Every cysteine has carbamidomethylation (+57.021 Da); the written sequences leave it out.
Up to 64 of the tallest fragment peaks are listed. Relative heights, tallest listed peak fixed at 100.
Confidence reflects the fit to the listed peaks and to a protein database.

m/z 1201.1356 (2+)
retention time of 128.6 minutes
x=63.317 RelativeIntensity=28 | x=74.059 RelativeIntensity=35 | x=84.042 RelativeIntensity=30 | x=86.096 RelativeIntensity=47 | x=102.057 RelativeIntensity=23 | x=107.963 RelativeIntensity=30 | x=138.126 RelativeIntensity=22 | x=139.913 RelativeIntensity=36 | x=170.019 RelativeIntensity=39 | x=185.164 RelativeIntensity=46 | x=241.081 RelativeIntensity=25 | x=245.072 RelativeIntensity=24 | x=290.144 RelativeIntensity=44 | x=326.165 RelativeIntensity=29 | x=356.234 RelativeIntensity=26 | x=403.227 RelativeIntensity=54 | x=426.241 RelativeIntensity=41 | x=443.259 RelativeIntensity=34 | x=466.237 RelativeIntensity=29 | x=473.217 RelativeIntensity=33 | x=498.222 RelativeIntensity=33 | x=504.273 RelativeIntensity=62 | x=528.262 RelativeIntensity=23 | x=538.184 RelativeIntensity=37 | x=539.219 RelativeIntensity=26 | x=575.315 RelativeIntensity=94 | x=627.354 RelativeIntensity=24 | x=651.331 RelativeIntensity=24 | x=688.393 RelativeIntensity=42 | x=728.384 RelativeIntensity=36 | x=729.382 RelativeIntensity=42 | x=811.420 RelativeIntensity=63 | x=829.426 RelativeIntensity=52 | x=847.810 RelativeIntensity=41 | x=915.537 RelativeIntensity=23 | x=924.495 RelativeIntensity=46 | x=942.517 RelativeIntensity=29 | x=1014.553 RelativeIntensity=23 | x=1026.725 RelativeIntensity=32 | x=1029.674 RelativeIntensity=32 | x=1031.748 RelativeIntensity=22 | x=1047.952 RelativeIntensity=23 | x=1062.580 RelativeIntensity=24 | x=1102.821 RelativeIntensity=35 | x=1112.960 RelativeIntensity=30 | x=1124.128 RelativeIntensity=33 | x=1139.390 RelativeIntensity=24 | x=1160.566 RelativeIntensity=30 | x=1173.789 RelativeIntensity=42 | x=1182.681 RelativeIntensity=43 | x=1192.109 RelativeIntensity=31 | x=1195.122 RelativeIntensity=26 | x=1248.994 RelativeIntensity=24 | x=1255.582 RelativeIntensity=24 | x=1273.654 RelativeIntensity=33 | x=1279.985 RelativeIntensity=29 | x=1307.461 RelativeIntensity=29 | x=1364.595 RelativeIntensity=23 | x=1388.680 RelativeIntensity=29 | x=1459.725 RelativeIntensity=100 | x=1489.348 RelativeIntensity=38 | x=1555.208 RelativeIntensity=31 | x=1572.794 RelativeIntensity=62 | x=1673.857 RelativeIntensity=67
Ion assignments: 1459.73: y13, 575.32: y5, 1673.86: y15, 811.42: b8-H2O, 504.27: y4, 1572.79: y14, 403.23: y3, 829.43: b8, 86.10: imm L/I, 924.50: b9-H2O, 185.16: a2, 290.14: y2, 688.39: y6, 728.38: b7, 74.06: imm T, 473.22: int ITEE, 1273.65: y11, 1192.11: precursor-H2O(2+), 1160.57: y10, 1388.68: y12, 942.52: b9
Putative IDs:
#1 VITEEGVTIADIEDEVIATIDR | 90%
Chemical formula: C103H173N25O40
Calculated monoisotopic mass: 2400.2272 Da
Error: +12.3 ppm
Share of listed intensity explained: 45%
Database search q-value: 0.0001
Observed mass: 2400.257 Da
Order not shown by the fragments: V1-V7, E13-V16, D21-R22

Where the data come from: Material from Haloferax mediterranei ATCC 33500 was analysed. The sample: strain: R-4 (ATCC 33500); material: membrane fraction (detergent micelles); genotype: wild type; treatment: anaerobic with 50 mM nitrate (denitrifying); time: 6 days anaerobic incubation; medium: 20% salt water with 0.5% yeast extract; extract: Triton X-100 solubilised membrane proteins; method: reversed-phase peptide LC, positive ESI QTOF, Auto MS/MS. The proteins underwent trypsin digestion. Ions fragmented via CID.